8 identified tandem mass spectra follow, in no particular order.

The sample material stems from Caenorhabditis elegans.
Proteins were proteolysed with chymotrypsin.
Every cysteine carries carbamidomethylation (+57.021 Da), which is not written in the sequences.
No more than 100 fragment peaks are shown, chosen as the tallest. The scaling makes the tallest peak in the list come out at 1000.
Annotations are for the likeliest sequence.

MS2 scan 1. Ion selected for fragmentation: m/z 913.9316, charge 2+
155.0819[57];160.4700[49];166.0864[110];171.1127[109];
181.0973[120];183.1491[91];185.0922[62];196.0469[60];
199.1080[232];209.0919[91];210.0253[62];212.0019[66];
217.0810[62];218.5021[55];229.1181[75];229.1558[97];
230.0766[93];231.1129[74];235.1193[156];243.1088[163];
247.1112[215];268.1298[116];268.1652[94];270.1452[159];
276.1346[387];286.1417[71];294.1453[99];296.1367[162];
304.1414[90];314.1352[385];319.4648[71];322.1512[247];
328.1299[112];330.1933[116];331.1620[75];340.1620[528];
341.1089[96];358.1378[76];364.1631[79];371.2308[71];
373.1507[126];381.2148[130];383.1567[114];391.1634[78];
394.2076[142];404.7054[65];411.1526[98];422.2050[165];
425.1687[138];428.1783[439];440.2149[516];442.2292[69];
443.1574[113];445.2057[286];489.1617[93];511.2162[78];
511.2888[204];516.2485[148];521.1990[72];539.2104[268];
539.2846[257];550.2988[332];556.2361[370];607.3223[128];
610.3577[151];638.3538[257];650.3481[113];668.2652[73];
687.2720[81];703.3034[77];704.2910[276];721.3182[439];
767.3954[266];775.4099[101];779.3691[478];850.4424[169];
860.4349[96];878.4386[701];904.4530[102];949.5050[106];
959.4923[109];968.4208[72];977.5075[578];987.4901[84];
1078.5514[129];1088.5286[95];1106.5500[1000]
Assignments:
y1: 166.0864
y2: 294.1453
y6: 721.3182
b3: 340.1620
b5: 550.2988
b6: 607.3223
b8: 779.3691
b9: 878.4386
b10: 977.5075
b11: 1106.5500
y2-H2O: 276.1346
y3-NH3: 391.1634
y6-H2O: 703.3034
y6-NH3: 704.2910
b2-H2O: 185.0922
b3-H2O: 322.1512
b9-H2O: 860.4349
b10-H2O: 959.4923
a9: 850.4424
a11: 1078.5514
GGD internal: 230.0766
PLG internal: 268.1652
PTD internal: 314.1352
DNQ internal: 358.1378
PTDN internal: 428.1783
PLGGD internal: 440.2149
PLGGDV internal: 539.2846
PTDNQ internal: 556.2361
Candidate peptides:
1. TTHPLGGDVVEPTDNQF (confidence 99%)
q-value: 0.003 | Order taken from the database: T1-H3, P4-L5, G7-D8, P12-N15

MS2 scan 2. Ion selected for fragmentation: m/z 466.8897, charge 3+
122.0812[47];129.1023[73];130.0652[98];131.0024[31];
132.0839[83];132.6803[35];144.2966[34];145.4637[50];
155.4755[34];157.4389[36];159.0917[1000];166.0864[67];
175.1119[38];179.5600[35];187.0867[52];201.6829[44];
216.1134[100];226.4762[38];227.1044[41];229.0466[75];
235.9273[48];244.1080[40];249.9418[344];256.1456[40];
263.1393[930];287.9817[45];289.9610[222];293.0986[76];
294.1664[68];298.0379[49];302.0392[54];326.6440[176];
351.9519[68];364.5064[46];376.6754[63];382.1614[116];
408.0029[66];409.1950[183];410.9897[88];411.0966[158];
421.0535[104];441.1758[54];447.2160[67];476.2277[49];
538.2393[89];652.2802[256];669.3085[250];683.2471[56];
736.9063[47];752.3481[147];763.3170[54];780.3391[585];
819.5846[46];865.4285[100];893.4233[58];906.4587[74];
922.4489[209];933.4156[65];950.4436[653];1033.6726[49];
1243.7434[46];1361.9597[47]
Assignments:
y1: 166.0864
y2: 263.1393
b2: 294.1664
b3: 409.1950
b4: 538.2393
b5: 652.2802
b5++: 326.6440
b6: 780.3391
b7: 893.4233
b7++: 447.2160
b8: 950.4436
b6-NH3: 763.3170
b6-NH3++: 382.1614
b8-NH3: 933.4156
a6: 752.3481
a7: 865.4285
a8: 922.4489
GW-CO internal: 216.1134
GW internal: 244.1080
W immonium: 159.0917
Candidate peptides:
1. RHDENQLGWPF (confidence 99%)
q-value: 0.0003 | Order taken from the database: R1-H2

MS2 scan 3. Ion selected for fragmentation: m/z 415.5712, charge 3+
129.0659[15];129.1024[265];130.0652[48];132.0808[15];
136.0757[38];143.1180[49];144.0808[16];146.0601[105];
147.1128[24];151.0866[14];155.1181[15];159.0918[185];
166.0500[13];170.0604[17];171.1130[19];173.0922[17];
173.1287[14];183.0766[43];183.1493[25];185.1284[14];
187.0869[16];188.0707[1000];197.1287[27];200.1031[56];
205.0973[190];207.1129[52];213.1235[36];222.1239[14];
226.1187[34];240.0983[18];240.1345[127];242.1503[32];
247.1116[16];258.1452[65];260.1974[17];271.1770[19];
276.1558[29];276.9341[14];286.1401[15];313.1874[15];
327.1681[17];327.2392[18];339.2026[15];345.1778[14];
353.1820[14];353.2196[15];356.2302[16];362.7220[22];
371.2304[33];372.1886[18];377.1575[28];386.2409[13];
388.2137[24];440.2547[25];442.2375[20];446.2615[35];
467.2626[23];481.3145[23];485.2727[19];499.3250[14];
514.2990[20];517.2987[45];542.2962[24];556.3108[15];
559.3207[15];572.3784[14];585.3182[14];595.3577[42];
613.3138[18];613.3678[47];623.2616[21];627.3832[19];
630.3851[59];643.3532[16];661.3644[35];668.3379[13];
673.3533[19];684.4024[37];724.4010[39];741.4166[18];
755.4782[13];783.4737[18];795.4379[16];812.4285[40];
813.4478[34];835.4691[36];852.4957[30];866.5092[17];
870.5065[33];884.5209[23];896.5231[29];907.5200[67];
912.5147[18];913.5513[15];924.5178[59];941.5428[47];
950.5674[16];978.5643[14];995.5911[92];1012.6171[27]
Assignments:
y1: 205.0973
b2: 258.1452
b3: 386.2409
b4: 499.3250
b5: 613.3678
b7: 870.5065
b8: 941.5428
y1-H2O: 187.0869
b2-H2O: 240.1345
b4-H2O: 481.3145
b5-H2O: 595.3577
b6-NH3++: 362.7220
b7-H2O: 852.4957
b8-NH3: 924.5178
a8: 913.5513
EKI-H2O internal: 353.2196
KIN internal: 356.2302
EKI internal: 371.2304
NKE internal: 372.1886
EKIN internal: 485.2727
W immonium: 159.0918
Candidate peptides:
1. KEKINKEAVW (confidence 99%)
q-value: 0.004 | Order taken from the database: K1-E2, K6-E7

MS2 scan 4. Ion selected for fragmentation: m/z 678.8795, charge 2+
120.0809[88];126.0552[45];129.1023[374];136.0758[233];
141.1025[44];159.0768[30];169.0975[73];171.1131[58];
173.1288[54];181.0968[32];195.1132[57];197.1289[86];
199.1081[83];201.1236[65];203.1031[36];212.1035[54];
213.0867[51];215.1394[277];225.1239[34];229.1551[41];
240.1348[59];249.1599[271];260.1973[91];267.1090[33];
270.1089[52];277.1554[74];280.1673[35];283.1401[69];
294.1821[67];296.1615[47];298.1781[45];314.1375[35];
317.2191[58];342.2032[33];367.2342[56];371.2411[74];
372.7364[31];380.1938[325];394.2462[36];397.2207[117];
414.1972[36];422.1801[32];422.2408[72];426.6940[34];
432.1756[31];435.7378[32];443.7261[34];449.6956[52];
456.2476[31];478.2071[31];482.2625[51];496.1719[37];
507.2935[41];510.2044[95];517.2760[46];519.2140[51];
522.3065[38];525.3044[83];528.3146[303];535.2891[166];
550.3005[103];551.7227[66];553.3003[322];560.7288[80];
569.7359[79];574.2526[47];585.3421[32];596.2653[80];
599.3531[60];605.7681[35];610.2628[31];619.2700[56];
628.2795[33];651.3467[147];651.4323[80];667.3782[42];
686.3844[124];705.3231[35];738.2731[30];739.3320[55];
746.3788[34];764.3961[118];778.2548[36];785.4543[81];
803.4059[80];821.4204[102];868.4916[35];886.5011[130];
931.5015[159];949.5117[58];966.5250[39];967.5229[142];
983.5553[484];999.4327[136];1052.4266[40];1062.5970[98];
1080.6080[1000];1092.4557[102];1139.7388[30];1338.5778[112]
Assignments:
y2: 260.1973
y3: 317.2191
y5: 528.3146
y6: 599.3531
y7: 686.3844
y8: 785.4543
y9: 886.5011
y10: 983.5553
y11: 1080.6080
b2: 277.1554
y9-H2O: 868.4916
y10-NH3: 966.5250
y11-H2O: 1062.5970
a2: 249.1599
PTV-H2O internal: 280.1673
APN internal: 283.1401
PPT internal: 296.1615
PTV internal: 298.1781
PNGK internal: 397.2207
PTVSA internal: 456.2476
PPTVS internal: 482.2625
PPTVSA internal: 553.3003
Y immonium: 136.0758
Candidate peptides:
1. LYPPTVSAPNGKL (confidence 99%)
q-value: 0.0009 | Order taken from the database: L1-Y2, P9-N10, K12-L13

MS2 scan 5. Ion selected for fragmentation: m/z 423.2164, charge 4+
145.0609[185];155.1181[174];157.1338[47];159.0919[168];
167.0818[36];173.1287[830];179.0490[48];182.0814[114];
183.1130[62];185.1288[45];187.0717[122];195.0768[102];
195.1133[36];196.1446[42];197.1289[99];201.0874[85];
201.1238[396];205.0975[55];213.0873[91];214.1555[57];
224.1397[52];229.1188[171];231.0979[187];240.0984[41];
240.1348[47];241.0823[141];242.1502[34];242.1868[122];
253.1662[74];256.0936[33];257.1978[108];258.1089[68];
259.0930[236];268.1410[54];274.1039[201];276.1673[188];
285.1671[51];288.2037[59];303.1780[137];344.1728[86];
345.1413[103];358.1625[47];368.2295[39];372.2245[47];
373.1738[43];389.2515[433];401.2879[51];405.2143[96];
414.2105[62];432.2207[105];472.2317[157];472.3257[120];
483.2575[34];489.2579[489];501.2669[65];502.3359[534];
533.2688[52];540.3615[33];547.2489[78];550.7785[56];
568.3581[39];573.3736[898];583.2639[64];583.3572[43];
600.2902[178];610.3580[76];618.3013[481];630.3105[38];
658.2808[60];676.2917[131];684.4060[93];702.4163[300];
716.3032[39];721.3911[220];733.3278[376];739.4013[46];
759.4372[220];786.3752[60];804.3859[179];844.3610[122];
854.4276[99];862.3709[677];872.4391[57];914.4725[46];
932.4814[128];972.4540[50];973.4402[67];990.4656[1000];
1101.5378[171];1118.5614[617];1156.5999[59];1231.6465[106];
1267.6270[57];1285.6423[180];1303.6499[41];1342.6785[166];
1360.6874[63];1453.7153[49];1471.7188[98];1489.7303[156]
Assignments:
y1: 205.0975
y3: 489.2579
y4: 618.3013
y5: 733.3278
y6: 862.3709
y7: 990.4656
y8: 1118.5614
y9: 1231.6465
y10: 1360.6874
y11: 1489.7303
b2: 201.1238
y2-NH3: 344.1728
y3-NH3: 472.2317
y4-H2O: 600.2902
y5-NH3: 716.3032
y5-H2O++: 358.1625
y6-H2O: 844.3610
y7-H2O: 972.4540
y7-NH3: 973.4402
y8-NH3: 1101.5378
y8-H2O++: 550.7785
y10-H2O: 1342.6785
y11-H2O: 1471.7188
b2-H2O: 183.1130
a2: 173.1287
VE internal: 229.1188
EE-CO internal: 231.0979
EQ-H2O internal: 240.0984
EE-H2O internal: 241.0823
IK internal: 242.1868
KK internal: 257.1978
EQ internal: 258.1089
EE internal: 259.0930
QR internal: 285.1671
KED internal: 373.1738
EQR internal: 414.2105
KKED internal: 501.2669
W immonium: 159.0919
Candidate peptides:
1. TVEEIKKEDEQRW (confidence 99%)
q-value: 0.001 | Order taken from the database: T1-V2, Q11-R12

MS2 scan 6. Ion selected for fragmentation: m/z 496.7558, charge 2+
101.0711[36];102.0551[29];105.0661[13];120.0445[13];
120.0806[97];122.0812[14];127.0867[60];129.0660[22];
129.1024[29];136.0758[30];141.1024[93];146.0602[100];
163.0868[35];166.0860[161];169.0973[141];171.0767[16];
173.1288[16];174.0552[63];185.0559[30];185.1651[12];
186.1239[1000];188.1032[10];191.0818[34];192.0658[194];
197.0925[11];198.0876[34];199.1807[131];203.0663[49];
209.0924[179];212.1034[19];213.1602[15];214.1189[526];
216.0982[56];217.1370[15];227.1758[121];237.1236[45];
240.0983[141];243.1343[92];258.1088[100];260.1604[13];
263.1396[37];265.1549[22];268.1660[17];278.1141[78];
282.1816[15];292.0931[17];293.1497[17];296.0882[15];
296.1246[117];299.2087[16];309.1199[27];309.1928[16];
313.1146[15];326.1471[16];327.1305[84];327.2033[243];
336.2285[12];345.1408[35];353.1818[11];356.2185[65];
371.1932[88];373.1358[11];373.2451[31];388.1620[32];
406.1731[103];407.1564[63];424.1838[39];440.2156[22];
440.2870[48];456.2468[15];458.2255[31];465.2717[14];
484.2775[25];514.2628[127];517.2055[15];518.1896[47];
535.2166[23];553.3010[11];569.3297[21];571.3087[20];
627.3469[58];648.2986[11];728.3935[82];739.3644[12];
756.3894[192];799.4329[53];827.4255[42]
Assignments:
y1: 166.0860
y2: 237.1236
b4: 514.2628
b5: 627.3469
b6: 756.3894
b7: 827.4255
b6-NH3: 739.3644
a6: 728.3935
a7: 799.4329
E immonium: 102.0551
F immonium: 120.0806
Candidate peptides:
1. RIEDLEAF (confidence 90%)
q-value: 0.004 | Order taken from the database: R1-D4

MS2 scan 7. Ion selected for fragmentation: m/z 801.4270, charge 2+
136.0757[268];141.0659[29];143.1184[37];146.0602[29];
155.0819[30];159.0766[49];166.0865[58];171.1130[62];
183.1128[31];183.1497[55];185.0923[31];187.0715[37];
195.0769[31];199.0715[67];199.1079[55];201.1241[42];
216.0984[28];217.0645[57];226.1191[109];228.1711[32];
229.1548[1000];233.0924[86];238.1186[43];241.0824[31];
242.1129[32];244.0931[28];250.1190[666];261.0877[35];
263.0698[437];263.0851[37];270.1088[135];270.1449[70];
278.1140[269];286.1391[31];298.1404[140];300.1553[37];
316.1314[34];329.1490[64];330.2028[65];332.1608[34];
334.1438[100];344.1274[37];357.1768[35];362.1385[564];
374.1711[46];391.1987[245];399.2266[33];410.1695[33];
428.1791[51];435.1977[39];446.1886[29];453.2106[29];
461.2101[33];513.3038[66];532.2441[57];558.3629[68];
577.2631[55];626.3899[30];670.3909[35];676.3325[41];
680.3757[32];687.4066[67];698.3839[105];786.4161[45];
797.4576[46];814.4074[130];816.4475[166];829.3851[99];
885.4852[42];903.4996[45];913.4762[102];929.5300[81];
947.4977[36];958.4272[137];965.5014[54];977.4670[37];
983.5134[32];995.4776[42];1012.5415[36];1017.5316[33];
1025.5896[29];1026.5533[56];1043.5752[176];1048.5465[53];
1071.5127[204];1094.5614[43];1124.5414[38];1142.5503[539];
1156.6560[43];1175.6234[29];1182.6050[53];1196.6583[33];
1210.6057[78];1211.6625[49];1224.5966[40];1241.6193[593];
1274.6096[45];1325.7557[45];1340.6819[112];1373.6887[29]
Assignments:
y2: 229.1548
y3: 330.2028
y10: 1025.5896
y10++: 513.3038
y12: 1211.6625
b2: 278.1140
b3: 391.1987
b5: 577.2631
b6: 676.3325
b8: 903.4996
b9: 1017.5316
b2-NH3: 261.0877
b3-NH3: 374.1711
b7-H2O: 786.4161
b8-H2O: 885.4852
a2: 250.1190
GEV internal: 286.1391
LGE internal: 300.1553
GPTT internal: 357.1768
LGEV internal: 399.2266
Y immonium: 136.0757
Candidate peptides:
1. NYLGEVKVNGPTTPL (confidence 98%)
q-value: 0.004 | Order taken from the database: N1-Y2, G4-E5, K7-V8, G10-T12, P14-L15

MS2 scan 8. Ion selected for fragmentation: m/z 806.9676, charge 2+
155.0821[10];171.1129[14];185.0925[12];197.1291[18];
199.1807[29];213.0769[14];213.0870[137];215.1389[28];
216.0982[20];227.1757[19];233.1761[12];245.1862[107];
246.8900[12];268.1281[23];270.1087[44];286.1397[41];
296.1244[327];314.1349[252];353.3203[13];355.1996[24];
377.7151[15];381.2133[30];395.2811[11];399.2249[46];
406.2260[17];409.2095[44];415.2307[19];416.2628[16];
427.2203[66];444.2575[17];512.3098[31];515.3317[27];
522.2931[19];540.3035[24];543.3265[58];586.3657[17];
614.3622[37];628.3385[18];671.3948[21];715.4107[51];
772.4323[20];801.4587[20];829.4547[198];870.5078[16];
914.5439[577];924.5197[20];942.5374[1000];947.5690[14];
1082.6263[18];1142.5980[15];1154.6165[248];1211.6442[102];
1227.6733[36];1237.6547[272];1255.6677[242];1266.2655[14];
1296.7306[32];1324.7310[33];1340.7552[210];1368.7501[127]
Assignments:
y2: 245.1862
y6: 671.3948
b4: 444.2575
b5: 543.3265
b6: 614.3622
b7: 715.4107
b8: 772.4323
b9: 829.4547
b9++: 415.2307
b10: 942.5374
b12: 1154.6165
b13: 1255.6677
b13++: 628.3385
b14: 1368.7501
y2-H2O: 227.1757
b8-H2O++: 377.7151
b9-H2O++: 406.2260
b10-H2O: 924.5197
b13-H2O: 1237.6547
a4: 416.2628
a5: 515.3317
a6: 586.3657
a9: 801.4587
a10: 914.5439
a13: 1227.6733
a14: 1340.7552
VA internal: 171.1129
PD-CO internal: 185.0925
TI-H2O internal: 197.1291
PD internal: 213.0870
TI internal: 215.1389
TGG internal: 216.0982
PDT-H2O internal: 296.1244
PDT internal: 314.1349
LPDT internal: 427.2203
PDTIL internal: 540.3035
Candidate peptides:
1. TRSVVATGGLPDTILL (confidence 99%)
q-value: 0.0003 | Order taken from the database: T1-V4, P11-D12